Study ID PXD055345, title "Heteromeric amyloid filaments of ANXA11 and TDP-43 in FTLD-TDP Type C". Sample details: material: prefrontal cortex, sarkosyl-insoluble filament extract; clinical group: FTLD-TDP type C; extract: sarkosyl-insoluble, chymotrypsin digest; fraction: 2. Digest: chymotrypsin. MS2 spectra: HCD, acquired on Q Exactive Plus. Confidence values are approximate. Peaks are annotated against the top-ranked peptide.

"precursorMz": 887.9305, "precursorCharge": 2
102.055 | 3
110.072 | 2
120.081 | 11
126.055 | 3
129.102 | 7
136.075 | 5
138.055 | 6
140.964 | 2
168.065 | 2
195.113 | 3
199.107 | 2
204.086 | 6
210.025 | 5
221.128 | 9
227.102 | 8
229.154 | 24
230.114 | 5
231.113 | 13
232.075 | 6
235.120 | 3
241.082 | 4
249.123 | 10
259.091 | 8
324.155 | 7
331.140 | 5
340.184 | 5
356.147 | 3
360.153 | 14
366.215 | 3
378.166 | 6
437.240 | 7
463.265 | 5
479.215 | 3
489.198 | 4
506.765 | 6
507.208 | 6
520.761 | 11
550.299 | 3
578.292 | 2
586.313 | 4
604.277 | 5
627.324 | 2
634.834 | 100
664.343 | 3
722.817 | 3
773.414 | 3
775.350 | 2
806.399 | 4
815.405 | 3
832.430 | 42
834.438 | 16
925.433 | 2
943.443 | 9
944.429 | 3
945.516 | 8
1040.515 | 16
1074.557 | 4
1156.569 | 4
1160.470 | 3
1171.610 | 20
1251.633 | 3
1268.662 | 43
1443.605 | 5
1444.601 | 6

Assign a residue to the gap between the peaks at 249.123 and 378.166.
Peak-to-peak difference 129.043; matches glutamate (E), residue mass 129.043.

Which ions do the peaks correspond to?
634.834 y12²⁺
1268.662 y12
832.430 y8
229.154 y2
1171.610 y11
360.153 b3-H2O
231.113 b2-H2O
120.081 imm F
249.123 b2
943.443 b8
221.128 a2
945.516 y9
227.102 internal EP
259.091 internal EE
437.240 internal PPEL
324.155 internal EPP
507.208 b4
378.166 b3
463.265 y4
340.184 internal PEL
586.313 y11²⁺
1074.557 y10
489.198 b4-H2O
241.082 internal EE-H2O
479.215 a4
356.147 internal EEP
102.055 imm E
235.120 internal PH
815.405 y8-NH3
195.113 internal PP
366.215 y3
1251.633 y12-NH3
550.299 y5
664.343 y6
199.107 internal EP-CO
110.072 imm H
925.433 b8-H2O

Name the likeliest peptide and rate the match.
#1 FTEEPPELPANSPHPL [90%]

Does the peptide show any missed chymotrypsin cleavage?
Yes, 1: after F1.